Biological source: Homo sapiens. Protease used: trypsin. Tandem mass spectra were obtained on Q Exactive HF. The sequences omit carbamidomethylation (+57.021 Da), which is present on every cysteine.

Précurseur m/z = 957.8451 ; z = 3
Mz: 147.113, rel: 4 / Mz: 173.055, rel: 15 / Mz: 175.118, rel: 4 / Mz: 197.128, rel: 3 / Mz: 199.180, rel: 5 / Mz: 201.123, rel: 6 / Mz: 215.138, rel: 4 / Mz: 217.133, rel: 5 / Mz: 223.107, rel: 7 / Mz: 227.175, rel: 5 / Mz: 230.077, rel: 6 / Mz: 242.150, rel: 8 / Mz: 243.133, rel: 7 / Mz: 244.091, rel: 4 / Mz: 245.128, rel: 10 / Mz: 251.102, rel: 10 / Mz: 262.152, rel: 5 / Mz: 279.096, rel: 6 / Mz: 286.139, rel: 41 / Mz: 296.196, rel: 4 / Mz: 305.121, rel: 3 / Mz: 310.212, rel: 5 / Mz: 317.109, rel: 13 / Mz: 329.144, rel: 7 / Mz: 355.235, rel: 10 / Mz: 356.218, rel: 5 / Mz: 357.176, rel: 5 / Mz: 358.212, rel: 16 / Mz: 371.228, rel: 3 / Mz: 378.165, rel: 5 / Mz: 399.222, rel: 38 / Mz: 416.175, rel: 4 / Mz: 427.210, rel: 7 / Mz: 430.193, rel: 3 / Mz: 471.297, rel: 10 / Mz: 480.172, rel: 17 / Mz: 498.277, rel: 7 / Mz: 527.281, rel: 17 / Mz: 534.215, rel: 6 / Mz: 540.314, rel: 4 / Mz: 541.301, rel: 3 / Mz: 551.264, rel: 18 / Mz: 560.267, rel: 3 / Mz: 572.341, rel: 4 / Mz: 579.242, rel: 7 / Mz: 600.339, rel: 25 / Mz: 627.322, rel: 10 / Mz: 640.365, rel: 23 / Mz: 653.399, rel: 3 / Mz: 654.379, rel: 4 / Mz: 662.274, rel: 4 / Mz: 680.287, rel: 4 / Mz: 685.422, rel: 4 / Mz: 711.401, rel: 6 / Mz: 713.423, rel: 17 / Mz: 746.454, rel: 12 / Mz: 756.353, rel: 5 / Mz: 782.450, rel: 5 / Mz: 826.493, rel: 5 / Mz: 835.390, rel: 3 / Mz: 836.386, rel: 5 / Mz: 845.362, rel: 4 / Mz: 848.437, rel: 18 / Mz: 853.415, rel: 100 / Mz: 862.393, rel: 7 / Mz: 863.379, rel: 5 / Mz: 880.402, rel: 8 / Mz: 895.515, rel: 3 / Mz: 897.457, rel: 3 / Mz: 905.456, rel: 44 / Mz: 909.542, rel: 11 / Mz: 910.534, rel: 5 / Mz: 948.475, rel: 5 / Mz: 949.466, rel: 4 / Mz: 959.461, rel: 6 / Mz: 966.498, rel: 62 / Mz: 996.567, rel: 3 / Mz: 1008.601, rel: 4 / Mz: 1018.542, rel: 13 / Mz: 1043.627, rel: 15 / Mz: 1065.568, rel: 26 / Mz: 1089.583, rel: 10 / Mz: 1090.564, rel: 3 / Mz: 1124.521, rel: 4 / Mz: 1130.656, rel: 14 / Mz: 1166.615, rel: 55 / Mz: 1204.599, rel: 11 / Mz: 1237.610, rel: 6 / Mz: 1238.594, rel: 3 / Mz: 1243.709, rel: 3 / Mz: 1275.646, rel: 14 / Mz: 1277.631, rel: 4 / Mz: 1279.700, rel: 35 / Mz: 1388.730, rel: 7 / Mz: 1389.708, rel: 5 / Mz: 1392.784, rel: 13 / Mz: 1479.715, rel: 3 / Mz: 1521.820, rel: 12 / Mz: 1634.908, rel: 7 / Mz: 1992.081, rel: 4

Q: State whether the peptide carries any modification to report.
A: No modification to report.

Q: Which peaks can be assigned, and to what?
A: 853.415 -> y7, 966.498 -> y8, 1166.615 -> y10, 399.222 -> int. TSLP, 1279.700 -> y11, 1065.568 -> y9, 600.339 -> int. PFLLE, 713.423 -> int. PFLLEI, 480.172 -> b4, 358.212 -> int. LPF, 1392.784 -> y12, 317.109 -> int. SND, 1521.820 -> y13, 245.128 -> int. PF, 251.102 -> b2, 627.322 -> y5, 471.297 -> int. LPFL, 880.402 -> b8, 498.277 -> y4, 223.107 -> a2, 1634.908 -> y14, 329.144 -> int. NDV, 427.210 -> y7++, 579.242 -> b5, 243.133 -> int. LE, 862.393 -> b8-H2O, 230.077 -> int. ND, 1237.610 -> b11, 201.123 -> int. VT, 262.152 -> y2, 227.175 -> int. LL, 356.218 -> int. LLE, 756.353 -> y6, 836.386 -> y7-NH3, 863.379 -> b8-NH3, 310.212 -> int. VLP, 199.180 -> int. LL-CO, 217.133 -> int. PF-CO, 662.274 -> b6-H2O, 175.118 -> y1, 1124.521 -> b10, 416.175 -> int. SNDV, 215.138 -> int. LT, 680.287 -> b6, 949.466 -> y8-NH3, 197.128 -> int. LT-H2O, 430.193 -> int. NDVT, 996.567 -> y17++

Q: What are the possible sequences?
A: YSNDVTSLPFLLEILTVLPEEVHSR
Reliability: near certain, 99%

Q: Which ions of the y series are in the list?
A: y1, y2, y4, y5, y6, y7, y8, y9, y10, y11, y12, y13, y14 and y17.

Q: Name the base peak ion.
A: m/z 853.415: y7, the last 7 residues (PEEVHSR), charge 1+.

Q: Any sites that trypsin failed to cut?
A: Zero missed sites.

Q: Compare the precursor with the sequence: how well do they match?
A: theoretical_mz=957.8428; error=+2.4 ppm.